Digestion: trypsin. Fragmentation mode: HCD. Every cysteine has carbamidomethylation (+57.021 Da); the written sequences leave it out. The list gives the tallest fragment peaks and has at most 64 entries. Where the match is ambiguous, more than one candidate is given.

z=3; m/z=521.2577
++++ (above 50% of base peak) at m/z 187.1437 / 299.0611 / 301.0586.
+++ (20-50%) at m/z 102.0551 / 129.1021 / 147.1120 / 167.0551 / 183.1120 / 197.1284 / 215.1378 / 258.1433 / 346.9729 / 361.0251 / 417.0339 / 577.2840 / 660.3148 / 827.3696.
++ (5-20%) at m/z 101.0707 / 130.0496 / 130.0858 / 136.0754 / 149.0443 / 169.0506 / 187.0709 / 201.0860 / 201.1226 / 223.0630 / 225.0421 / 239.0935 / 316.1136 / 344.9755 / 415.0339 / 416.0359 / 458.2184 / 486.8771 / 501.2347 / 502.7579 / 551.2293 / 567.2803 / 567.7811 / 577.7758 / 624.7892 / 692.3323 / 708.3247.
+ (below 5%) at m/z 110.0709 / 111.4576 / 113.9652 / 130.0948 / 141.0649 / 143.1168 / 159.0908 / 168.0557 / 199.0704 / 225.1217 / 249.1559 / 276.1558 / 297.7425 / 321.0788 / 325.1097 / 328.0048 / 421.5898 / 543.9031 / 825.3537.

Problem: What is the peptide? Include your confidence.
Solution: ELADEALQKCQEK
Chance of being right: 99%

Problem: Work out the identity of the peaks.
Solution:
ion	m/z
imm Q	101.0707
a1	102.0551
y1-H2O	129.1021
y1-NH3	130.0858
y1	147.1120
a2	215.1378
b2-H2O	225.1217
y2-H2O	258.1433
y2	276.1558
int(ADE)	316.1136
y8++	502.7579
y9++	567.2803
y9++ isotope	567.7811
y10++	624.7892
y11++	660.3148
y5	692.3323
b12++	708.3247

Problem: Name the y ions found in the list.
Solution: y1, y2, y5, y8, y9, y10 and y11.